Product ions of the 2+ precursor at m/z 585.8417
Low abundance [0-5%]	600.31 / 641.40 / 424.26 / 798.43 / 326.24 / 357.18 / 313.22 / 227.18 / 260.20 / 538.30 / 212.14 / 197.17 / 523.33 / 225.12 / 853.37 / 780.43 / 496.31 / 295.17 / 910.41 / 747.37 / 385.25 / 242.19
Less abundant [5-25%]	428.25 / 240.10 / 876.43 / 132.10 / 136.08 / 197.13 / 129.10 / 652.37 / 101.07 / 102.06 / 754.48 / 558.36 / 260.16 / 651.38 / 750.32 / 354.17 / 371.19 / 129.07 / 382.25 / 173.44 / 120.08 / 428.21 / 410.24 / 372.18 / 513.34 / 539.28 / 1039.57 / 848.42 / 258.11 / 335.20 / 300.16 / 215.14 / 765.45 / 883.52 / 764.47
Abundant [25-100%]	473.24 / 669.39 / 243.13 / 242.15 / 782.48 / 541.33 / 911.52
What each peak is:
132.10,y1
260.16,y2
242.19,b2
313.22,b3
428.25,b4
541.33,b5
669.39,b6
335.20,b6²⁺
782.48,b7
911.52,b8
1039.57,b9
242.15,y2-H2O
243.13,y2-NH3
371.19,y3-H2O
372.18,y3-NH3
410.24,b4-H2O
523.33,b5-H2O
651.38,b6-H2O
652.37,b6-NH3
764.47,b7-H2O
765.45,b7-NH3
513.34,a5
641.40,a6
754.48,a7
240.10,int EQ-H2O
258.11,int EQ
300.16,int LAD
357.18,int DIQ
428.21,int ADIQ
101.07,Q immonium
102.06,E immonium
Candidate sequences:
1. KLADIQIEQL (0.99)
Modifications: none; Formula: C52H91N13O17; Calculated mass: 1169.6656 Da; Intensity explained: 62%; Bond coverage: 8 of 9

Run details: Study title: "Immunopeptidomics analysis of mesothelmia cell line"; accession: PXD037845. Taxonomy: Homo sapiens. Digestion enzyme: none used. Instrument of acquisition: Orbitrap Fusion.